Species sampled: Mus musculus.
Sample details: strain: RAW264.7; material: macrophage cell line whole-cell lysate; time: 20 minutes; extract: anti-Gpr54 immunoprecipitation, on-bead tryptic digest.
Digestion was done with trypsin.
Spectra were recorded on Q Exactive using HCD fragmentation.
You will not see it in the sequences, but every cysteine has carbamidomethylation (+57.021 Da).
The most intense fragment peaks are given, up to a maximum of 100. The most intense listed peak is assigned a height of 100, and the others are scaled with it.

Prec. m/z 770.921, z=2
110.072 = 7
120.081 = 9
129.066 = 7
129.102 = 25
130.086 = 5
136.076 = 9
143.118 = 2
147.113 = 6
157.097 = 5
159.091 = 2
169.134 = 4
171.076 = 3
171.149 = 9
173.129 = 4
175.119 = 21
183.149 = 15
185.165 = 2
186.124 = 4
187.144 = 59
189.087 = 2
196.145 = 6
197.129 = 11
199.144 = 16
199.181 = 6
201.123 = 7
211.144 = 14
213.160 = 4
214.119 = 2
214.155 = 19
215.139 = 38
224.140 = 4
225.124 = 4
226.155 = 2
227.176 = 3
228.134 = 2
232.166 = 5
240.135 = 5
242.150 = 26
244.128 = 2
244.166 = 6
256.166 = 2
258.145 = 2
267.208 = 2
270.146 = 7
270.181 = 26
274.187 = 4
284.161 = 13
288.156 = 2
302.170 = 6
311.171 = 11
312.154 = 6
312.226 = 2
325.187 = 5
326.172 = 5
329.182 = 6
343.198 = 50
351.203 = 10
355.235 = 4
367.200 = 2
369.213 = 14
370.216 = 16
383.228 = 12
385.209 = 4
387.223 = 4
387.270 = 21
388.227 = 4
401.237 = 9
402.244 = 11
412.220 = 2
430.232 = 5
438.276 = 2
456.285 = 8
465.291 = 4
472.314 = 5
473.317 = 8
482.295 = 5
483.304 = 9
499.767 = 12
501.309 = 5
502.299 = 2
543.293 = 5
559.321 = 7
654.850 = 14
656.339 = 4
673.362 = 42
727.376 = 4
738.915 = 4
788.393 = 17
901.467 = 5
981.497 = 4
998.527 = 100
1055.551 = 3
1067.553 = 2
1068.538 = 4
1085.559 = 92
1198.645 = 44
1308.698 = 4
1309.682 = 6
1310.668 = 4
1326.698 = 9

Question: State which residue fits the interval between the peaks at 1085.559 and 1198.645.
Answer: Observed difference: 113.086. Matching residue: leucine or isoleucine (L/I). Residue mass: 113.084.

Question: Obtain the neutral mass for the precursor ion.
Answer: Neutral mass = 2 × (m/z − 1.00728) = 1539.827 Da.

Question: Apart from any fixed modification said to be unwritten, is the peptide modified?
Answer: Negative.

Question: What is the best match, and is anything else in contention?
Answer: TLQISPLDNGDLVR
Chance of being right: 0.99

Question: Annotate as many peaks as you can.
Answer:
- internal IS-28, 173.129
- y1, 175.119
- internal PL-28, 183.149
- internal LV-28, 185.165
- a2, 187.144
- b2-18, 197.129
- internal IS, 201.123
- internal PL, 211.144
- internal LV, 213.160
- internal LQ-28, 214.155
- b2, 215.139
- internal LQ, 242.150
- y2, 274.187
- internal QIS-18, 311.171
- b3-18, 325.187
- b3-17, 326.172
- internal QIS, 329.182
- b3, 343.198
- internal LQI, 355.235
- internal GDLV, 385.209
- y3, 387.270
- b4-18, 438.276
- b4, 456.285
- y9^2, 499.767
- y4, 502.299
- y5, 559.321
- y12-18^2, 654.850
- y6-17, 656.339
- y6, 673.362
- y7, 788.393
- y8, 901.467
- y9-17, 981.497
- y9, 998.527
- y10-18, 1067.553
- y10-17, 1068.538
- y10, 1085.559
- y11, 1198.645
- y12-18, 1308.698
- y12-17, 1309.682
- y12, 1326.698

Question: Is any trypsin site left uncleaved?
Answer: No missed sites.

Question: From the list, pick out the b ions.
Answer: b2, b3 and b4.

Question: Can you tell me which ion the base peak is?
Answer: Ion y9 is the peak at m/z 998.527: the last 9 residues (PLDNGDLVR), charge 1+.

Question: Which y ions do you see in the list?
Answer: y1, y2, y3, y4, y5, y6, y7, y8, y9, y10, y11 and y12.